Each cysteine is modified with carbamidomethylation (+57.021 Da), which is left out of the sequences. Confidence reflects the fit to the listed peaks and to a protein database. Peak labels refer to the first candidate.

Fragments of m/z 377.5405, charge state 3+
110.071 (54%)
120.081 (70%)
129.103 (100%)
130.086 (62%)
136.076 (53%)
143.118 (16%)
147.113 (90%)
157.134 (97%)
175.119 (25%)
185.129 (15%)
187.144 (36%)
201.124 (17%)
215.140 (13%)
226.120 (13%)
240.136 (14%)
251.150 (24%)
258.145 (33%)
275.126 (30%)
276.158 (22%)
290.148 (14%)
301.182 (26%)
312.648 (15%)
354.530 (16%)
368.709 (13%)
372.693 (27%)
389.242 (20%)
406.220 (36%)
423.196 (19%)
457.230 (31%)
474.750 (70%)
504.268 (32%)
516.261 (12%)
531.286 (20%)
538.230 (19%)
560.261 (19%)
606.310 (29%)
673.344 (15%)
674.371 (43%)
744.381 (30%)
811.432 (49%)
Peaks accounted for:
147.113 → y1
276.158 → y2
389.242 → y3
674.371 → y5
457.230 → b4
129.103 → y1-18
130.086 → y1-17
258.145 → y2-18
201.124 → a2
Match: EVIDRELEK (confidence 85%); alternatively something else (confidence 15%)
Modifications: none
Molecular formula: C48H83N13O18
Calculated mass: 1129.5979 Da
Precursor error: +1.6 ppm
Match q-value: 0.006
Species: Homo sapiens
Precursor neutral mass: 1129.600 Da
Stretches of unproven order: E1-D4, R5-E6

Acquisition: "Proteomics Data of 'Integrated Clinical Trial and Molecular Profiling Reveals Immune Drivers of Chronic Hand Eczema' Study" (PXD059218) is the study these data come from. Source organism: Homo sapiens. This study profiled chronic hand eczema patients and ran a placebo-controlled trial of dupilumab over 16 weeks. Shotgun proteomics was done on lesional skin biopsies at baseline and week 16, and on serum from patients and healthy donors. Experimental condition: material: skin. The protease used was trypsin. Precursors were fragmented using HCD; instrument: Orbitrap Exploris 480.